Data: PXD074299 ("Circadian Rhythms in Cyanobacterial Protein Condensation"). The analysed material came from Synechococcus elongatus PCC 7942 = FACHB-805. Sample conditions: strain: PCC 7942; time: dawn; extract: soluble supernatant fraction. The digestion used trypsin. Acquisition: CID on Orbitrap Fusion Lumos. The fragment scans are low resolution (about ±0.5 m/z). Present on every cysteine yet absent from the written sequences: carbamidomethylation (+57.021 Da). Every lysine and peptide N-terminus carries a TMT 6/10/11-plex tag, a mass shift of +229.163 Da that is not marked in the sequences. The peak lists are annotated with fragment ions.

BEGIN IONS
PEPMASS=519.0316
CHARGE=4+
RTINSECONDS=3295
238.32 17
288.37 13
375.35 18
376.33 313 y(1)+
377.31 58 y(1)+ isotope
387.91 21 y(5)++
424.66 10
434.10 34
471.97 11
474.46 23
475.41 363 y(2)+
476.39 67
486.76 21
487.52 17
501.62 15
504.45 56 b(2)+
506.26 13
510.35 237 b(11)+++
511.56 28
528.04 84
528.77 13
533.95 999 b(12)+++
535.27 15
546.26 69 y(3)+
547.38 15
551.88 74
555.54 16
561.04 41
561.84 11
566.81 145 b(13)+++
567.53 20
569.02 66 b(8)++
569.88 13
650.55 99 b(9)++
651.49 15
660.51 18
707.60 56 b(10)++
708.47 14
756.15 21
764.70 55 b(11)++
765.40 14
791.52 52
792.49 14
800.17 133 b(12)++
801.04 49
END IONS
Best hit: HHAAYVNNYNNAVK
Probability correct: 99%
Theoretical neutral mass: 2072.0958 Da; Precursor error: +0.7 ppm; Intensity explained: 77%; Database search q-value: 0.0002; Organism: Synechococcus elongatus; Neutral mass: 2072.097 Da